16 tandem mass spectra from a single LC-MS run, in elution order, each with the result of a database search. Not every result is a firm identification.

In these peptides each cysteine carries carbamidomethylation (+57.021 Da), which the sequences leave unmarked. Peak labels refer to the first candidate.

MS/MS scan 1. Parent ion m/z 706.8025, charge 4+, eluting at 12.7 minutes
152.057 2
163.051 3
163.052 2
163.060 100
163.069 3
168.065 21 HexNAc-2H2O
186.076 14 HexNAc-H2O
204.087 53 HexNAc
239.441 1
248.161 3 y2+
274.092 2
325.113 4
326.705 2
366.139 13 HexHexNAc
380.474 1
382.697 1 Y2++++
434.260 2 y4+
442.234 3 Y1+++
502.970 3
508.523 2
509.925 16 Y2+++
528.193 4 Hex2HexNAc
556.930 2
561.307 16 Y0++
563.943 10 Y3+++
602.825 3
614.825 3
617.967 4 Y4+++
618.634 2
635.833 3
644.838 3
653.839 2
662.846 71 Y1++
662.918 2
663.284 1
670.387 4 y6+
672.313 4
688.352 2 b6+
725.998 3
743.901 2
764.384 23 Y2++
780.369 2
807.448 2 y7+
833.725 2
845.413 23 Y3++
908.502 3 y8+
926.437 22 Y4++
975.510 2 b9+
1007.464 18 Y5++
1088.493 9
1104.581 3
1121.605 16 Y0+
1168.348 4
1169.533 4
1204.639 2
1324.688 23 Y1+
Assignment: N[+1702.5813]VTHHVSVTK 0.90

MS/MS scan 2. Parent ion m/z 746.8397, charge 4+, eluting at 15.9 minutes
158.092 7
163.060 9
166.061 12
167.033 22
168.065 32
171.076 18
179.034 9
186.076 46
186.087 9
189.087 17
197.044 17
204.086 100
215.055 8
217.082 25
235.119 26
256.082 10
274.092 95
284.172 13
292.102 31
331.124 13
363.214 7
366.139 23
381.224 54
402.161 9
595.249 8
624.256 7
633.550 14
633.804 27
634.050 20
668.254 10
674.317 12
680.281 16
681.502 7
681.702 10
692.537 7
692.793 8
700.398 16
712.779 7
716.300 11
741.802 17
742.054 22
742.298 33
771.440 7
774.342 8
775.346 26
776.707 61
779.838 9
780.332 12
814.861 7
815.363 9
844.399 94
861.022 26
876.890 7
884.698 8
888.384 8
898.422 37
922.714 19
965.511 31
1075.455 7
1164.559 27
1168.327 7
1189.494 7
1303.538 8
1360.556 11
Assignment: unidentified

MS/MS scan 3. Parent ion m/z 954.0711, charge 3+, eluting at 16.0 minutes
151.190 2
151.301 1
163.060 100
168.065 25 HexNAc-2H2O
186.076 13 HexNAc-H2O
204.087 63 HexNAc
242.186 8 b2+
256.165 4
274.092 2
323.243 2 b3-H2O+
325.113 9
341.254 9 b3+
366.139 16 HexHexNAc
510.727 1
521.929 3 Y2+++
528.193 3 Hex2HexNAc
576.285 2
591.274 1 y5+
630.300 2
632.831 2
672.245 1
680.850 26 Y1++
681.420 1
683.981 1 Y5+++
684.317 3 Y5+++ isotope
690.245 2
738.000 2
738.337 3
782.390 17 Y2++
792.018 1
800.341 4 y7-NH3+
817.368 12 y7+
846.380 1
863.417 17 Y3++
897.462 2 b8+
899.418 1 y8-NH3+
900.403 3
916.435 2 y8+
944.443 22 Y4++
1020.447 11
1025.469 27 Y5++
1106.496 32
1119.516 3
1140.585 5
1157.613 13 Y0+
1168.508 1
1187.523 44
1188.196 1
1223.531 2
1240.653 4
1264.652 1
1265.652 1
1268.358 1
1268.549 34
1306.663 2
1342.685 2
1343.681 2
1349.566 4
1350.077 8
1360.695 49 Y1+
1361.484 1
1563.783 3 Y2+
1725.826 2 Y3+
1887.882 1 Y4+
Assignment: LKVPESENN[+1702.5813]K 0.90

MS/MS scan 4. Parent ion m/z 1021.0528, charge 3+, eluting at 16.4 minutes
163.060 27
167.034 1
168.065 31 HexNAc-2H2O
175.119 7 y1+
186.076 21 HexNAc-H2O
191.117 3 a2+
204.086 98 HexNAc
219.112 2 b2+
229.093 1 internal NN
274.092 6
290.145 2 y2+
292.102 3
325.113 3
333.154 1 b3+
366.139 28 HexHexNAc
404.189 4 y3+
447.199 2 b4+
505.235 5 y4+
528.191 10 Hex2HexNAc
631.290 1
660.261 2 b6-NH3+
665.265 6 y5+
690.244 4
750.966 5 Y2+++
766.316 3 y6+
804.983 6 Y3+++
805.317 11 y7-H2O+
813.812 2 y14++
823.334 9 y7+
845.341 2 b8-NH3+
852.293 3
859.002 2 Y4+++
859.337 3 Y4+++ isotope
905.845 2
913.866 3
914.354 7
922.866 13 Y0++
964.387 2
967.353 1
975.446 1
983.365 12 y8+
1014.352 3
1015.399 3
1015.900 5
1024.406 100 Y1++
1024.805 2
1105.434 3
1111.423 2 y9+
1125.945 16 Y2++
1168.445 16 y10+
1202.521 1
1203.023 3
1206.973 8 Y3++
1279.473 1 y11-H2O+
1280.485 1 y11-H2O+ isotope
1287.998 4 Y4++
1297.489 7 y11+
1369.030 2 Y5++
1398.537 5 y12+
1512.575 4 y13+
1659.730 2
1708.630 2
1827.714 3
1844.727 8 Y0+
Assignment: FANNTEGQCGTCTNDR carrying about 1216 Da of N-glycan of unsettled composition 0.90

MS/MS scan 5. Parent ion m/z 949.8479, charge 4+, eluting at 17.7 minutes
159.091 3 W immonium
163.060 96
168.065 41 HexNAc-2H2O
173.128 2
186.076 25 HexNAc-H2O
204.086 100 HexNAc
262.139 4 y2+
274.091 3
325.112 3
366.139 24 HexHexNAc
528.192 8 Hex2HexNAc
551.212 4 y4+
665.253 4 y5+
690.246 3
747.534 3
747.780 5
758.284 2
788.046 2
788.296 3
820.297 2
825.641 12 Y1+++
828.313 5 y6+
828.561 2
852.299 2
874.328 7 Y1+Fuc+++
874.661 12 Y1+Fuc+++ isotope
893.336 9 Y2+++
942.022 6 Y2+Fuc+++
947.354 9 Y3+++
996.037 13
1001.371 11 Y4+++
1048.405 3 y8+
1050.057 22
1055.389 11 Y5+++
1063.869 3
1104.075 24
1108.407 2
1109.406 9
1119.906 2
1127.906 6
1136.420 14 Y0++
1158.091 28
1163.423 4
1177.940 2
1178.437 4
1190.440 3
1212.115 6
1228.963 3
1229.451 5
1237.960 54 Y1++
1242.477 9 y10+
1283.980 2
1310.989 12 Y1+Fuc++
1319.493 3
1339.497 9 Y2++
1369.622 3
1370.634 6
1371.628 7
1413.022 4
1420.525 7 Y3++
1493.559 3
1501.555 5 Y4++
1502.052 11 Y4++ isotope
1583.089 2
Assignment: WGQNCSCHHGGYYNCEDK, glycosylated (about 1525 Da of glycan, composition uncertain) 0.90

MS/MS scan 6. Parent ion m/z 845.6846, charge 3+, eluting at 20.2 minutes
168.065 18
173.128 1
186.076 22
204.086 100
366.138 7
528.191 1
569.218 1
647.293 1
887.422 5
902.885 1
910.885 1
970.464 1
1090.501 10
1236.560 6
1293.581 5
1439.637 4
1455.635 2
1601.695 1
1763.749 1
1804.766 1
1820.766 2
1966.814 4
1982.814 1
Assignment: unassigned

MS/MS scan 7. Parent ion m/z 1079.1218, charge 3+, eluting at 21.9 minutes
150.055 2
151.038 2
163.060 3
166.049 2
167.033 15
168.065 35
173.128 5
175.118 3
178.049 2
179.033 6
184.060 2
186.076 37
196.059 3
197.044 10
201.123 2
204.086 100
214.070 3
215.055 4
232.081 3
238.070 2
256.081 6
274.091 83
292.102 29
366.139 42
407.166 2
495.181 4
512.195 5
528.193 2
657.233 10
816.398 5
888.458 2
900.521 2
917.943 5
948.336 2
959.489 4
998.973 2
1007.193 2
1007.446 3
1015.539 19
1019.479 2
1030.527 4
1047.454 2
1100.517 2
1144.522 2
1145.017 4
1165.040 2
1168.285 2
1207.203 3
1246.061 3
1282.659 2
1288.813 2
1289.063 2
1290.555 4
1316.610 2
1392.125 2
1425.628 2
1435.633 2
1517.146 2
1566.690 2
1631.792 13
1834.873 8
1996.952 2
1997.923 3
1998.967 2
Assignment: no confident match

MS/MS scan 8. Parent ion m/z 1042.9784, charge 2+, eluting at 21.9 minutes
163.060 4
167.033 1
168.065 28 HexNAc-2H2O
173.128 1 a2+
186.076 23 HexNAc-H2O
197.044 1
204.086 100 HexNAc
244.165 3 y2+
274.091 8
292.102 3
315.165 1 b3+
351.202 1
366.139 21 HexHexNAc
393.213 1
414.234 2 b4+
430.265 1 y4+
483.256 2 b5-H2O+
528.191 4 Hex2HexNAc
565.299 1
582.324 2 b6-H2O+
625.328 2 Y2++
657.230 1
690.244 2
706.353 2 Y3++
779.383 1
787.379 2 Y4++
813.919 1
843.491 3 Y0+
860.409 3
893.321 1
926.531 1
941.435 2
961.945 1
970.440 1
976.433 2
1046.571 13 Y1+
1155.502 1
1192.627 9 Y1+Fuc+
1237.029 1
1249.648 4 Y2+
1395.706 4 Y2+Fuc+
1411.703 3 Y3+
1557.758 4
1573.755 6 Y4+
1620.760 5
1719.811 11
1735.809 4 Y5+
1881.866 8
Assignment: TVNVSVPK, glycosylated (about 1241 Da of glycan, composition uncertain) 0.90

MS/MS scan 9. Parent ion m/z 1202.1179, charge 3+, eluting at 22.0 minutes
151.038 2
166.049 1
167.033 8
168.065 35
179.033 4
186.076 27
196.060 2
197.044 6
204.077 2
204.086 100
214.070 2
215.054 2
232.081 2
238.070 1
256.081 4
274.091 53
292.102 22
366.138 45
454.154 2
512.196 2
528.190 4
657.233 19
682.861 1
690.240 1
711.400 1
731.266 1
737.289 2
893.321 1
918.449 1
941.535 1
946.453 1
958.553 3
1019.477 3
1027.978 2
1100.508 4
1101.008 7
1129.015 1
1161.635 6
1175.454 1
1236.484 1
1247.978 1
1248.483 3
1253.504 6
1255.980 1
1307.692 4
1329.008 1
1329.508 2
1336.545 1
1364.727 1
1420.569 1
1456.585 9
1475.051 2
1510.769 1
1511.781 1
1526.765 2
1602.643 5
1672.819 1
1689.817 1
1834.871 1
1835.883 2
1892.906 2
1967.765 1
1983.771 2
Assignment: not identified

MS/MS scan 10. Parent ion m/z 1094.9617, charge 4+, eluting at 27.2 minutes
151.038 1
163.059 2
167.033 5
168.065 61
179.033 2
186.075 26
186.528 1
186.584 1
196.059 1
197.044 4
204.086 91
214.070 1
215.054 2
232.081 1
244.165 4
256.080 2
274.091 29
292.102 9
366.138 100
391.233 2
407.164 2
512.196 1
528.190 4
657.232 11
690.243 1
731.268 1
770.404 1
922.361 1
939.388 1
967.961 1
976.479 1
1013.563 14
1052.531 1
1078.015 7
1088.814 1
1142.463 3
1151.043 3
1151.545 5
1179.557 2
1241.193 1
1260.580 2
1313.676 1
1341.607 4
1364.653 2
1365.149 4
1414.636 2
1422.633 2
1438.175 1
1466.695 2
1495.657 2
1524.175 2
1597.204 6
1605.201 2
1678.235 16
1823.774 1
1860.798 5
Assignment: no confident match

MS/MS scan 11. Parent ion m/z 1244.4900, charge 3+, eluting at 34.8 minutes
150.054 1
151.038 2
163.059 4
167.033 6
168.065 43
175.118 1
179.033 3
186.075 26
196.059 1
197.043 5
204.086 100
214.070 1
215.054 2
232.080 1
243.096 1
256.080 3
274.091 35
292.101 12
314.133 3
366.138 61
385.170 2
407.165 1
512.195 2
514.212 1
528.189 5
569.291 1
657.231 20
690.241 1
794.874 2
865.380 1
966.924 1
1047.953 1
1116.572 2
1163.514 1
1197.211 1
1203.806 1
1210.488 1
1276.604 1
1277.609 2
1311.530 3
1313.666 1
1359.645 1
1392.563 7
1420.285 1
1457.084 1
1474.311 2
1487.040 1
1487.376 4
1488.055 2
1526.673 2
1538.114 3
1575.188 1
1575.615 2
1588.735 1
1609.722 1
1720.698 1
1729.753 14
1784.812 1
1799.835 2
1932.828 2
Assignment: not identified

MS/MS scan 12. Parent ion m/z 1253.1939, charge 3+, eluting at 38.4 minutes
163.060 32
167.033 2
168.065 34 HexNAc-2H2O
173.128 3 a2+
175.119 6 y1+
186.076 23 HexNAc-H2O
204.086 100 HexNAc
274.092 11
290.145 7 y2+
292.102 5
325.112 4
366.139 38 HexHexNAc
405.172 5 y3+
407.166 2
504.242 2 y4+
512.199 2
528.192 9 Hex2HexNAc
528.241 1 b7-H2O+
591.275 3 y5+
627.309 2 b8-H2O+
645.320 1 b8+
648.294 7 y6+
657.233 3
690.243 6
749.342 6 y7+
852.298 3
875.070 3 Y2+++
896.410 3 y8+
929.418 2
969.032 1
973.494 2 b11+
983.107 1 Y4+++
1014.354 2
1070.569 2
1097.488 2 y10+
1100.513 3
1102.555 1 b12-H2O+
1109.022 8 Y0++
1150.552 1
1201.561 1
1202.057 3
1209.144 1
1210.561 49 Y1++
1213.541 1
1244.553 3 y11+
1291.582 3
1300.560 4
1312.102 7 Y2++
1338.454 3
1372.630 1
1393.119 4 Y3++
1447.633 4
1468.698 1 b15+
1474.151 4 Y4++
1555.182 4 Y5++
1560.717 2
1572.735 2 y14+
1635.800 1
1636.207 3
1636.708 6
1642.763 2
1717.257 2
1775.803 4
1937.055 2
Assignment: SLGSGGSVSQLFSNFTGSVDDR, glycosylated (about 1541 Da of glycan, composition uncertain) 0.90

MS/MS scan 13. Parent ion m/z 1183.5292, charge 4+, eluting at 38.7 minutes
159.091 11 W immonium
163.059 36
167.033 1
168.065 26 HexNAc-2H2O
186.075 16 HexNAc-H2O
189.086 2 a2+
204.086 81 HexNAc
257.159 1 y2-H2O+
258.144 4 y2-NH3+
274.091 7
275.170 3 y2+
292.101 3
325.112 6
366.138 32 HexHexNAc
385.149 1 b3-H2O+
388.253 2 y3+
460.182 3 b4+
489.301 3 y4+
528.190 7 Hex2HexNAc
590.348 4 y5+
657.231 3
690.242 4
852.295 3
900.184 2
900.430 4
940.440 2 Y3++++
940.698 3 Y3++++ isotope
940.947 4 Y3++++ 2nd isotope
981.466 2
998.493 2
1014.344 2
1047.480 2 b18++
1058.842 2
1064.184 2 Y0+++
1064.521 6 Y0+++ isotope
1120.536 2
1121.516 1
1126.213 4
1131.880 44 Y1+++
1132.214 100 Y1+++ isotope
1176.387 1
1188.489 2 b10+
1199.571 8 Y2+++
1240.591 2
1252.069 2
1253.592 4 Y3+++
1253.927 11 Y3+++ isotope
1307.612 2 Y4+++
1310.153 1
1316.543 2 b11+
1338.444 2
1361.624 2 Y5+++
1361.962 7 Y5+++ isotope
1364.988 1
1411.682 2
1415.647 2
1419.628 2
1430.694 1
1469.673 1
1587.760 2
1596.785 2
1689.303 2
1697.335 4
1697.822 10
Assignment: DTWGLSDEHFQPRPEAVQFFNVTTLQK, glycosylated (about 1541 Da of glycan, composition uncertain) 0.90

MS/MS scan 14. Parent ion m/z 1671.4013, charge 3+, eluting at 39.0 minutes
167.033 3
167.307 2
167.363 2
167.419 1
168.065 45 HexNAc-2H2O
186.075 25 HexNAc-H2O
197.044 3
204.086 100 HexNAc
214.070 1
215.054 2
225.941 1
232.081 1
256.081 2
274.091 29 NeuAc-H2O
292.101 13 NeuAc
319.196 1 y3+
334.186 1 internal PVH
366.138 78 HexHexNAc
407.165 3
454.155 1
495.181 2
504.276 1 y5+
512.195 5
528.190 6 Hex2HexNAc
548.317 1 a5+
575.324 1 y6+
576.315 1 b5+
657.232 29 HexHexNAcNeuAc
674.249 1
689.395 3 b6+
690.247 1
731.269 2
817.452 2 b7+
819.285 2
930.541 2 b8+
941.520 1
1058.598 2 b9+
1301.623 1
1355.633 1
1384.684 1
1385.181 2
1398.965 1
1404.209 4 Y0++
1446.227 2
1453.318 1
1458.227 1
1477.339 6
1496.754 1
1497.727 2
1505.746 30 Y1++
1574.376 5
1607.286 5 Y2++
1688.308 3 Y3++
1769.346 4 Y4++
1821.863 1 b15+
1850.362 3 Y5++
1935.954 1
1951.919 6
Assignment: LEPVHLQLQCMSQEQLAQVAANATK carrying about 2205 Da of N-glycan of unsettled composition 0.90

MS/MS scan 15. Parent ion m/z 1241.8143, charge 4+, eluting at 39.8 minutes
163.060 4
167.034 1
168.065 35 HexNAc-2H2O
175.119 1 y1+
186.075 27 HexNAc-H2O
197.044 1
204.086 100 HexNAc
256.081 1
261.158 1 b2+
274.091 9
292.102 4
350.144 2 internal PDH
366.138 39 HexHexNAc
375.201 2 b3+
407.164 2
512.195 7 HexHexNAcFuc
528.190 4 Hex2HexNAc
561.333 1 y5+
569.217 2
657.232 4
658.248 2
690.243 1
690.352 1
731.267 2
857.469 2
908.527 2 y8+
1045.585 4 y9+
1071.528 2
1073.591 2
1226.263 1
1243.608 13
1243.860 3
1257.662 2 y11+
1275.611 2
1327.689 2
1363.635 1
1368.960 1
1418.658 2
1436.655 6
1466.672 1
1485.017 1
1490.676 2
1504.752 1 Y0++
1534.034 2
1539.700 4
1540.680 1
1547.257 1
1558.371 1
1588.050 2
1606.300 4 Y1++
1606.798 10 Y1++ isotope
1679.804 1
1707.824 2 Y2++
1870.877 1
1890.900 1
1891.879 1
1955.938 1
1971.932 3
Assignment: FINFFVGNTINSSYFPDHPLHSISVR plus an N-glycan near 1956 Da; its composition is open 0.90

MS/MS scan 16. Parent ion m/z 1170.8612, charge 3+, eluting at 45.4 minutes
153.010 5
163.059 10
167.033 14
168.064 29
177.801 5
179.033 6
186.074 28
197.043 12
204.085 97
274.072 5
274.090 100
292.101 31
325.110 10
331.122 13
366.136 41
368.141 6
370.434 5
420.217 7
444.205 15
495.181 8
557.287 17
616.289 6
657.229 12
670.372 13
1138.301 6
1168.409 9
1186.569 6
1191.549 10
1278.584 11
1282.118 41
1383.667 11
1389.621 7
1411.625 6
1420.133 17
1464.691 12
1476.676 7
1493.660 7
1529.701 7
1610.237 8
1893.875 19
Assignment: no reliable match

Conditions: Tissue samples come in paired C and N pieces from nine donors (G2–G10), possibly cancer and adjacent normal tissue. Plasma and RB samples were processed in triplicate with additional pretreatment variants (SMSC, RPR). Digested with trypsin. Fragment ions were generated by HCD.